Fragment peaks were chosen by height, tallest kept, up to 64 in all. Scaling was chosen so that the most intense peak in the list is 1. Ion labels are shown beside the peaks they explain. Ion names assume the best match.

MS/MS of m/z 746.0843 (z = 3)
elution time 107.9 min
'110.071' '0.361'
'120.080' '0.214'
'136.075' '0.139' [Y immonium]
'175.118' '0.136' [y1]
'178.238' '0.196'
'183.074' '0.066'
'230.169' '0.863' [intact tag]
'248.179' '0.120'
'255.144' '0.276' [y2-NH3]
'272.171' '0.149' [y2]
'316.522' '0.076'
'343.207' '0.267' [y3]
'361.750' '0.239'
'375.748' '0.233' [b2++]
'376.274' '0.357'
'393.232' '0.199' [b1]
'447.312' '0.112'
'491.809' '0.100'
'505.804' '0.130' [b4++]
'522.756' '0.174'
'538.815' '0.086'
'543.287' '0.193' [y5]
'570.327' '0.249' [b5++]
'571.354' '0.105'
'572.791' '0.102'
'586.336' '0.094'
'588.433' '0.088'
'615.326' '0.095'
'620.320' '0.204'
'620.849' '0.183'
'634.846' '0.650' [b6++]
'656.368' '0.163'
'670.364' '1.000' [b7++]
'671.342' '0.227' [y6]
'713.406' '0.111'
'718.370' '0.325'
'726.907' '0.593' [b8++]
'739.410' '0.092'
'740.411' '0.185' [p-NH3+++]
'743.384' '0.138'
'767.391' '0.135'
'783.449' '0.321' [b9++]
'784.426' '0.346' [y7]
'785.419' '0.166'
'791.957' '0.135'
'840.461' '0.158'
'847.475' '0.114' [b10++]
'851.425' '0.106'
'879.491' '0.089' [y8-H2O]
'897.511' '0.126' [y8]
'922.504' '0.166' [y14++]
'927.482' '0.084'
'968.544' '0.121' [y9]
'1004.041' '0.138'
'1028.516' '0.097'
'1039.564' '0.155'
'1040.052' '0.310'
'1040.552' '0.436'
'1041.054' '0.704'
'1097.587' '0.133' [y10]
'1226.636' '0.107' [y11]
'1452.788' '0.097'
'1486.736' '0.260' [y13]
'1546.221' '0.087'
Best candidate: (tmt)-YK(tmt)PYEEALLQAEAPR, firm, 99%
PTMs: a TMT 6/10/11-plex tag on the N-terminus and a TMT 6/10/11-plex tag on K2
Theoretical neutral mass: 2235.2305 Da
Matched intensity: 52%
From protein: RRM domain-containing protein (SART3, A0ABI8A6E9)
Species: Felis catus
Observed mass: 2235.231 Da

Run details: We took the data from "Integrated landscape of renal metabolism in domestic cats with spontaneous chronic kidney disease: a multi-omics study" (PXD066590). Sampled organism(s): Felis catus. Conditions of this sample: material: kidney cortex. Digestion protease: trypsin. Mass spectrometer: Orbitrap Fusion Lumos.